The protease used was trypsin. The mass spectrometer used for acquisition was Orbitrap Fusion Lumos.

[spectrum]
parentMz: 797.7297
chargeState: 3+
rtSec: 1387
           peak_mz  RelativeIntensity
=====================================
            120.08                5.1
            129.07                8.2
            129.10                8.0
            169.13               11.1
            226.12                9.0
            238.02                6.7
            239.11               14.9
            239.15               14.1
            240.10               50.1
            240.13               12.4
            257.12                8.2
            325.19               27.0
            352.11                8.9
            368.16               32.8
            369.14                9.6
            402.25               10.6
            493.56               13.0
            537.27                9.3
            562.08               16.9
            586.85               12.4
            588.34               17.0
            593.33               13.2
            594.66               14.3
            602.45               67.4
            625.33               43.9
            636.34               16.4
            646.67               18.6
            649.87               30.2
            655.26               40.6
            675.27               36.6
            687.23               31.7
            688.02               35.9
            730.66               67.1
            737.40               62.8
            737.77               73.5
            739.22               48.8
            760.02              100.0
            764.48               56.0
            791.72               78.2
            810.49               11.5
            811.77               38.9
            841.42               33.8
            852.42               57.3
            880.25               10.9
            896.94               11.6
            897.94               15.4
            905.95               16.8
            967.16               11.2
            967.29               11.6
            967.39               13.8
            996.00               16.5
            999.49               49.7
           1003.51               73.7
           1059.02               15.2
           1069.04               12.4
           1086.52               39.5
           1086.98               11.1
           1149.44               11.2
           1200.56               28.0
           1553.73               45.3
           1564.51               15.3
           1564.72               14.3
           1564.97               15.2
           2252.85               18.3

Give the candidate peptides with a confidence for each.
QQEPVQKPQQNSFDTSFVQR
Probability correct: 99%
Also possible: nothing close

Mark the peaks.
120.08,immonium F
239.11,b2-H2O
240.10,b2-NH3
257.12,b2
325.19,int(PVQ)
368.16,b3-H2O
369.14,b3-NH3
402.25,y3
636.34,y5
737.40,y6
791.72,precursor-H2O+++
841.42,y14++
852.42,y7
896.94,y15-NH3++
999.49,y8
1003.51,y17++
1059.02,y18-H2O++
1086.52,y9
1200.56,y10
1553.73,y13